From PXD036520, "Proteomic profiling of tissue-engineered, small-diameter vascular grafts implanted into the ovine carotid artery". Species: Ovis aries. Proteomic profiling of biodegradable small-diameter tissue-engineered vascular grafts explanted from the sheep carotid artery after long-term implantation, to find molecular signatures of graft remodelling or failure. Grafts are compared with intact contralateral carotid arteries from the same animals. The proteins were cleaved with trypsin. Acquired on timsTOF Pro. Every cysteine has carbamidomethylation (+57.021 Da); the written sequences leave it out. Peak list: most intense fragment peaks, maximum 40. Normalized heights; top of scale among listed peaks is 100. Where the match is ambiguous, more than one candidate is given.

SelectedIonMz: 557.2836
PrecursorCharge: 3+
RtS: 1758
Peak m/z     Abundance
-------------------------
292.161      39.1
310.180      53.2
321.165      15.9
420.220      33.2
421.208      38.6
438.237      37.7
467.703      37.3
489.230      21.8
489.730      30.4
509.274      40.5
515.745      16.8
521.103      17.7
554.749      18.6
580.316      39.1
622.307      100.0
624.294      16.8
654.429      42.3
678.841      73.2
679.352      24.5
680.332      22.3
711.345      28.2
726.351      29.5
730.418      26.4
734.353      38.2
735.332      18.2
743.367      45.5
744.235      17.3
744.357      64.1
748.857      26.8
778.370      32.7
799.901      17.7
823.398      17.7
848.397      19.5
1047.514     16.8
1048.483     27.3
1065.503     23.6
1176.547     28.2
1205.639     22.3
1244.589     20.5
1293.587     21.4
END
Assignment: ALELFRNDMAAQYK (prob. 0.99)
PTMs: none | Calculated mass: 1668.8294 Da | Precursor mass error: -0.2 ppm | Share of listed intensity explained: 43% | Bond coverage: 10 of 13 | Protein's organism: Ovis aries | Neutral mass: 1668.829 Da | Residues whose order the peaks leave open: F5-R6, N7-D8, Y13-K14
Fragment annotation:
- 622.307: y10++
- 678.841: y11++
- 310.180: y2
- 743.367: y12++
- 509.274: y4
- 580.316: y5
- 421.208: y3-NH3
- 734.353: y12-H2O++
- 438.237: y3
- 711.345: y6
- 730.418: b6
- 799.901: y13++